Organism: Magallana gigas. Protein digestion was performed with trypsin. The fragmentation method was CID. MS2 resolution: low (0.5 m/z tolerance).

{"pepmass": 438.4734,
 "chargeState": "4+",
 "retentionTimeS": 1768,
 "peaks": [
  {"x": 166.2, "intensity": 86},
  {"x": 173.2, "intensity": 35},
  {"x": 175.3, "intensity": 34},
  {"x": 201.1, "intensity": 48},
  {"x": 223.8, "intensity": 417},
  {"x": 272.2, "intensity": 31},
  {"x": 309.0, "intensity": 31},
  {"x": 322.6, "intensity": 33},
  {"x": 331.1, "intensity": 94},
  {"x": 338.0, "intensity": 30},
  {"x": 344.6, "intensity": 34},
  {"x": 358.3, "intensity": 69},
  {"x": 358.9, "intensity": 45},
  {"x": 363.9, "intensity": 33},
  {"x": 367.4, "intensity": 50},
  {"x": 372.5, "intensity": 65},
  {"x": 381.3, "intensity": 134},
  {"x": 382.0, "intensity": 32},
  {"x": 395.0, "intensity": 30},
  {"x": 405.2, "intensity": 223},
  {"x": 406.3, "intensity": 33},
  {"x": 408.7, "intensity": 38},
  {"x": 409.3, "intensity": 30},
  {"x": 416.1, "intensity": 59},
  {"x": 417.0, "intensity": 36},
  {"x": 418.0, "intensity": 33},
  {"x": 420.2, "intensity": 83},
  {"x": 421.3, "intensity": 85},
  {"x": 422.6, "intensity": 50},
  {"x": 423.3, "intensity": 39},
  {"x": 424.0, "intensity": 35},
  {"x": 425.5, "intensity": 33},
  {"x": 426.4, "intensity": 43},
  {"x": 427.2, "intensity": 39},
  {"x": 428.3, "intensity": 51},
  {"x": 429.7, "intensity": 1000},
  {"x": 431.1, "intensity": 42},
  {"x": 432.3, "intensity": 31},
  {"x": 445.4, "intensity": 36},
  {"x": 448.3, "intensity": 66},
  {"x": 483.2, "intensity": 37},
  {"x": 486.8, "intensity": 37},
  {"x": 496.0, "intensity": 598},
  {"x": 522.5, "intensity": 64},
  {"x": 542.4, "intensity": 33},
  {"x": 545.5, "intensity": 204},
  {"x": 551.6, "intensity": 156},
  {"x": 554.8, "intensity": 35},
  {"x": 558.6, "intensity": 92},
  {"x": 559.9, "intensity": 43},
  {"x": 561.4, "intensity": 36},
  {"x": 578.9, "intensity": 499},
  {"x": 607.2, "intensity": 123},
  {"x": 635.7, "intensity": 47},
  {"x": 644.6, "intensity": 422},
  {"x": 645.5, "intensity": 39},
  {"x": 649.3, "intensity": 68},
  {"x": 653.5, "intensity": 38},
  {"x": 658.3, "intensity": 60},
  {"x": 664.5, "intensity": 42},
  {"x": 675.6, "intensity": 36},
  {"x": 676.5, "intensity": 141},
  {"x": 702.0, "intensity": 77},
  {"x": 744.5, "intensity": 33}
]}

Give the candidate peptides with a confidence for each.
- QYKEIVTQAEDDRR, probability 99%

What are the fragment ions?
496.0 y8^2+ or b8^2+; 644.6 b11-H2O^2+; 223.8 y3^2+; 545.5 y9^2+; 381.3 b6^2+ or y6^2+; 331.1 y2 or y8^3+; 166.2 y2^2+; 420.2 b3; 561.4 y4; 175.3 y1

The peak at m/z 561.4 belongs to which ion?
m/z 561.4, ion y4, the last 4 residues (DDRR), charge 1+.